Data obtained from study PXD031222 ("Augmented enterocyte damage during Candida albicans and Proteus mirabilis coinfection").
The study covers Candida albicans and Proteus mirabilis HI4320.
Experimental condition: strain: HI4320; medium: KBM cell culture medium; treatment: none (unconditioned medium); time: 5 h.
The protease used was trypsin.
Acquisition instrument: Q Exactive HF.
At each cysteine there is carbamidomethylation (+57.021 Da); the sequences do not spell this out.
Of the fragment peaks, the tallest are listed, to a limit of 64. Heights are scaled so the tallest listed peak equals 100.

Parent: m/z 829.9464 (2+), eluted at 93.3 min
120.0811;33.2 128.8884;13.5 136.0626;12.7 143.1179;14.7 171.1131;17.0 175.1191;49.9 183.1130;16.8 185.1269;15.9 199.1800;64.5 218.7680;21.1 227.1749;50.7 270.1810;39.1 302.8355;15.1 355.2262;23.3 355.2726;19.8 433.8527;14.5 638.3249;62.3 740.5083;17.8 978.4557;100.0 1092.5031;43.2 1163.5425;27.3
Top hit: LIVGLANPGADYAQTR [highly likely, 90%]
Modifications: none
Chemical formula: C73H119N21O23
Precursor mass error: -0.3 ppm
Explained intensity: 72%
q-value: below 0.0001
Taxon: Proteus mirabilis
Measured neutral mass: 1657.878 Da
Order not fixed by the main ion series: V3-L5, P8-D11, Y12-T15
Peak labels:
175.1191 y1
638.3249 y5
978.4557 y9
1092.5031 y10
1163.5425 y11
227.1749 b2
199.1800 a2
143.1179 int(GL-CO)
171.1131 int(GL)
185.1269 int(LA)
270.1810 int(IVG)